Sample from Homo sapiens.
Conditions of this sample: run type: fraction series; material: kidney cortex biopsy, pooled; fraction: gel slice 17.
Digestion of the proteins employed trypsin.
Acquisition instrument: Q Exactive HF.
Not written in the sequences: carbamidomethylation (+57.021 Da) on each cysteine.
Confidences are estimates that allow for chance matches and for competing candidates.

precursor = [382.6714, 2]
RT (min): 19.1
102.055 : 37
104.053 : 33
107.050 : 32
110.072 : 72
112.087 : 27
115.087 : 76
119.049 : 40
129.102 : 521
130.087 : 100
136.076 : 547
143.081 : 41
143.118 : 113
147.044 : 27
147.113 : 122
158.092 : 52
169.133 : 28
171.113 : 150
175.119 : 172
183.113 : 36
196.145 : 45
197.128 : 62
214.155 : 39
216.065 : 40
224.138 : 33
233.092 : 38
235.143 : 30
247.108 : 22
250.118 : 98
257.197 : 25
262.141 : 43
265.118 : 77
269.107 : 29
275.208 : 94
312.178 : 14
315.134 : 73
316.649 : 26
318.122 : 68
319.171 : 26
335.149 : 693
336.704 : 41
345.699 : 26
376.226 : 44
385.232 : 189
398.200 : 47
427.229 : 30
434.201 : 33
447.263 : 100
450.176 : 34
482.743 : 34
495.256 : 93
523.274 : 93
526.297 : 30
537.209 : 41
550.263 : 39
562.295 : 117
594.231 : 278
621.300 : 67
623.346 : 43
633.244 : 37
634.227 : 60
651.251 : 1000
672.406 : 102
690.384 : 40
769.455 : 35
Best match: LGGSDCR [0.99]
Modified residues: only the fixed ones; Formula: C28H49N11O12S; Share of listed intensity explained: 43%; Cleavages seen: 6 of 6; Source protein: Aldo-keto reductase family 7 member A3 (AKR7A3, O95154); Location: 65-71; Observed mass: 763.328 Da; Order not shown by the fragments: none
What each peak is:
m/z 112.09: imm R-NH3
m/z 143.12: a2
m/z 158.09: y1-NH3
m/z 171.11: b2
m/z 175.12: y1
m/z 269.11: y4(2+)
m/z 318.12: y2-NH3
m/z 335.15: y2
m/z 450.18: y3
m/z 537.21: y4
m/z 594.23: y5
m/z 633.24: y6-H2O
m/z 634.23: y6-NH3
m/z 651.25: y6